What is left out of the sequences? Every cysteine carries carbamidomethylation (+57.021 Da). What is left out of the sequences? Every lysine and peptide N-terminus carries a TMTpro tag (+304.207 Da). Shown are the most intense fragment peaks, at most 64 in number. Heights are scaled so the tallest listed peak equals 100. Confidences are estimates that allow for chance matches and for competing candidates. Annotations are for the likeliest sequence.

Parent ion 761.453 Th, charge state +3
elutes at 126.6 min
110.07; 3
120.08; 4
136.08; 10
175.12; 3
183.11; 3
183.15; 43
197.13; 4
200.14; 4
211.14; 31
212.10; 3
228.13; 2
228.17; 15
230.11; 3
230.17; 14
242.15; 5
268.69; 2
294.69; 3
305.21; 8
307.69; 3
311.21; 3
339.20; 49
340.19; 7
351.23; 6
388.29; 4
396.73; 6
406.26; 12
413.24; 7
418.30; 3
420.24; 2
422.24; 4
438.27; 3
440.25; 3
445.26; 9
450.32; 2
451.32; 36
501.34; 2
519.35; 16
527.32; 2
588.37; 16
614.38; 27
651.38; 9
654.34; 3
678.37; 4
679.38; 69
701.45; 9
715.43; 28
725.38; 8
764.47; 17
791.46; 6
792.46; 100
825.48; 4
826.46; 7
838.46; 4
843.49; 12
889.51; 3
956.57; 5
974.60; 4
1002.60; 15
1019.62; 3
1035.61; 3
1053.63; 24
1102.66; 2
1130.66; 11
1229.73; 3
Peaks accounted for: 451.32 y(1) +K; 614.38 y(2) +Y; 307.69 y(2)^2; 715.43 y(3) +T; 843.49 y(4) +Q; 956.57 y(5) +L; 1053.63 y(6) +P; 527.32 y(6)^2; 406.26 b(1) +T; 519.35 b(2) +L; 679.38 b(3) +C; 792.46 b(4) +L; 889.51 b(5) +P; 1002.60 b(6) +L; 1130.66 b(7) +Q; 1229.73 b(8) +V; 825.48 y(4)-H2O; 826.46 y(4)-NH3; 413.24 y(4)-H2O^2; 1035.61 y(6)-H2O; 501.34 b(2)-H2O; 651.38 a(3); 764.47 a(4); 974.60 a(6); 1102.66 a(7); 183.15 internal LP-CO; 197.13 internal VP; 200.14 internal QV-CO; 211.14 internal LP; 212.10 internal QT-H2O; 228.13 internal QV; 230.11 internal QT; 242.15 internal LQ; 339.20 internal PLQ; 438.27 internal PLQV; 440.25 internal PLQT; 136.08 imm Y; 305.21 cleaved tag
Candidate: TLCLPLQVPLQTYK (prob. 99%)
Mods: only the fixed ones | Monoisotopic mass: 2281.3365 Da | Bond coverage: 13 of 13 | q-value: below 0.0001 | Source protein: Popeye domain-containing protein 2 (POPDC2, Q9HBU9) | Taxon: Homo sapiens | Observed mass: 2281.337 Da

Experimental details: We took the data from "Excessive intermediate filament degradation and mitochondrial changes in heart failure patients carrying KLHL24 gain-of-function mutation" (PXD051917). Organism: Homo sapiens. The proteins were cleaved with trypsin. Which instrument and fragmentation? Orbitrap Exploris 480 and HCD.